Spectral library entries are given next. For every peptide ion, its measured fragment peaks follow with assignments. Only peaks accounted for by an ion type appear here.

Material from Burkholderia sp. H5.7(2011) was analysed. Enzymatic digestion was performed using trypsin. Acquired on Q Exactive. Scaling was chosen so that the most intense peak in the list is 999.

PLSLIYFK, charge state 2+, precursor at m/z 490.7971
(70.066, 999) = imm. P;
(84.081, 89) = imm. K-NH3;
(86.097, 284) = imm. L/I;
(120.081, 106) = imm. F;
(129.102, 112) = y1-H2O;
(130.087, 54) = y1-NH3;
(136.076, 95) = imm. Y;
(147.113, 115) = y1;
(173.128, 11) = internal LS-CO;
(183.149, 683) = a2;
(201.123, 59) = internal LS;
(211.144, 467) = b2;
(227.175, 10) = internal LI;
(277.154, 32) = y2-NH3;
(294.182, 123) = y2;
(296.196, 25) = internal LSL-H2O;
(298.176, 53) = b3;
(314.207, 112) = internal LSL;
(393.250, 14) = b4-H2O;
(411.260, 33) = b4;
(457.245, 132) = y3;
(477.271, 43) = internal SLIY;
(570.329, 52) = y4;
(683.410, 34) = y5;
(770.448, 217) = y6;
(883.534, 118) = y7
Conf.: almost certain, 99%

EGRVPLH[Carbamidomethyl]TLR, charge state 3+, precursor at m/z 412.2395
(86.097, 532) = imm. L/I;
(110.072, 842) = imm. H;
(112.087, 167) = imm. R-NH3;
(158.093, 140) = y1-NH3;
(175.119, 778) = y1;
(270.151, 132) = b5++;
(283.166, 202) = y4-H2O++;
(288.204, 203) = y2;
(292.170, 549) = y4++;
(343.172, 155) = b3;
(369.227, 266) = y9+++;
(389.251, 999) = y3;
(397.238, 334) = y6++;
(406.235, 729) = precursor-H2O+++;
(414.246, 122) = a4;
(423.736, 150) = b7++;
(424.230, 392) = b4-H2O;
(442.242, 399) = b4;
(583.330, 529) = y4;
(624.383, 410) = a6;
(634.370, 115) = b6-H2O;
(652.378, 515) = b6;
(696.410, 120) = y5
Conf.: highly likely, 90%